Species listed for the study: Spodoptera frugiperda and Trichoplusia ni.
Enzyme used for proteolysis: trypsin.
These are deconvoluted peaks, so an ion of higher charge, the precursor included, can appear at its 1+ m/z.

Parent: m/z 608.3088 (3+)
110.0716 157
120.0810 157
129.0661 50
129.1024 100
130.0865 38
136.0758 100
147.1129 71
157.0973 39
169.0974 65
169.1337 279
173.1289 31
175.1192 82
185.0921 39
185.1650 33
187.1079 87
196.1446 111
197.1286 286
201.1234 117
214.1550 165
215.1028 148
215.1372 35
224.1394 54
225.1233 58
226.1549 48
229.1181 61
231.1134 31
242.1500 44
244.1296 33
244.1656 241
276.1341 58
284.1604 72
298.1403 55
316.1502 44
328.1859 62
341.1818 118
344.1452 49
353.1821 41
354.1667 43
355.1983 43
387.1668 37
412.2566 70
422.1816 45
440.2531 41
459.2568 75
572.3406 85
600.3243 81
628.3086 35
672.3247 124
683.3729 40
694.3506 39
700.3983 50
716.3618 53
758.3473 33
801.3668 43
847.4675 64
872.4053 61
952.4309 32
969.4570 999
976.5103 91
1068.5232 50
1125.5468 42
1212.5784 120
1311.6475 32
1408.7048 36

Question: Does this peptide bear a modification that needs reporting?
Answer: Yes; carbamidomethylation on C15.

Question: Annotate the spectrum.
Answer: y1 +R at 175.1192; y3 +C[+57.0215]S at 422.1816; y5 +HI at 672.3247; y6 +E at 801.3668; y7 +A at 872.4053; y8 +P at 969.4570; y9 +V at 1068.5232; y10 +G at 1125.5468; y11 +S at 1212.5784; y12 +V at 1311.6475; y13 +P at 1408.7048; b2 +VD at 215.1028; b3 +L at 328.1859; y8-NH3 at 952.4309; a2 at 187.1079; internal VSG at 244.1296; internal SPV at 284.1604; internal PAE at 298.1403; internal DLS at 316.1502; internal PVSG at 341.1818; internal PVSGV at 440.2531; Imm-H at 110.0716

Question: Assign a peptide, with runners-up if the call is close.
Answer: VDLSPVSGVPAEHIC[+57.0215]SR, 0.99